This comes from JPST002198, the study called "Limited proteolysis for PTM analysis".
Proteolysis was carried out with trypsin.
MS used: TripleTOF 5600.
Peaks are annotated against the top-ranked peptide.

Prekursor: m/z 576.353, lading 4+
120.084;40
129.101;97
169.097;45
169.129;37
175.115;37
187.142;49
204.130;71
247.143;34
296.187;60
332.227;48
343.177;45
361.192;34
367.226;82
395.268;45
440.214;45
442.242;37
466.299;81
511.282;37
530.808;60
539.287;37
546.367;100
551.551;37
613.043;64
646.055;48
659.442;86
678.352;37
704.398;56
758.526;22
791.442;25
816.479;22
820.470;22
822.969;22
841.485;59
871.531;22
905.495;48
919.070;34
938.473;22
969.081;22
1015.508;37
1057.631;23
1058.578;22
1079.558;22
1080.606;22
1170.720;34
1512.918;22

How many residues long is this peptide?
Length: 23 residues.

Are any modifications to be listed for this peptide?
No modifications to list.

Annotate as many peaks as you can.
332.227,y3 +KGK
546.367,y5 +TI
659.442,y6 +I
758.526,y7 +V
1057.631,y10 +NGQ
1170.720,y11 +I
1512.918,y14 +DVK
613.043,y18+++
646.055,y19+++ +V
169.097,b2 +AP
466.299,b5 +VVV
905.495,b10
129.101,y1-H2O
440.214,int PAGVD

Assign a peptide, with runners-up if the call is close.
APVVVPAGVDVKINGQVITIKGK [0.99]

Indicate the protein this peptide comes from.
Large ribosomal subunit protein uL6 (rplF, P0AG57, Escherichia coli), residues 7 to 29.

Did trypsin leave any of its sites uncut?
2, C-terminal to K12 and K21.

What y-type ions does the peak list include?
y3, y5, y6, y7, y10, y11, y14, y18 and y19.